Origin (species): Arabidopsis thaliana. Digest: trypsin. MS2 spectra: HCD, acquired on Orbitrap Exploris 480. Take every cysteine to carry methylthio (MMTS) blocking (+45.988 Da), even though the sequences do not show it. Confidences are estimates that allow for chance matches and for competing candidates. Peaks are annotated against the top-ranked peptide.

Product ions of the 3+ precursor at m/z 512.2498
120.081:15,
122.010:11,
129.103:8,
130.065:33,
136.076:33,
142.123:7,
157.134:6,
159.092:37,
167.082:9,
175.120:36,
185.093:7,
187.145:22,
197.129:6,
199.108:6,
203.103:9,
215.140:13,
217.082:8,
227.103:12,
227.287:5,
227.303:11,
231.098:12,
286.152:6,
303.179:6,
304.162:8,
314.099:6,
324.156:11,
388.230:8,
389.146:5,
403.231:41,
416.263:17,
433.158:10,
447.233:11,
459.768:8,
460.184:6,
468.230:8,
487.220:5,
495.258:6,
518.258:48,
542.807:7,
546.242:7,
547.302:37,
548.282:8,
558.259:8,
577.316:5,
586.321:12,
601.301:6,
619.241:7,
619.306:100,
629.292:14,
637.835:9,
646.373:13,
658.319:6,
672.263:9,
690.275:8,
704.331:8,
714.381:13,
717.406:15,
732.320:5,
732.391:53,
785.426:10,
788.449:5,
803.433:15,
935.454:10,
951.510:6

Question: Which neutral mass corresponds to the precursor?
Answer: In daltons, 1533.728, from (m/z − 1.00728) × 3.

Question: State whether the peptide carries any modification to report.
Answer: No, nothing to report.

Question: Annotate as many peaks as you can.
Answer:
y1+ +R	175.120
y2+ +E	304.162
y3+ +V	403.231
y4+ +D	518.258
y5+ +T	619.306
y6+ +L	732.391
y7+ +A	803.433
y8++ +W	495.258
b2+ +IT	215.140
b5+ +ESD	546.242
b6+ +W	732.320
y2-H2O+	286.152
y5-H2O+	601.301
y6-H2O+	714.381
b2-H2O+	197.129
a2+	187.145
a6+	704.331
internal-TE-CO	203.103
internal-ES	217.082
internal-TE	231.098
internal-SDW	389.146
internal-TESD	433.158
internal-SDWA	460.184
imm. W	159.092

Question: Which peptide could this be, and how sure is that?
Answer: ITESDWALTDVER
Est. probability: 99%

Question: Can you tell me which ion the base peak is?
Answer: You are looking at y5+ at m/z 619.306, which corresponds to the last 5 residues (TDVER), charge 1+.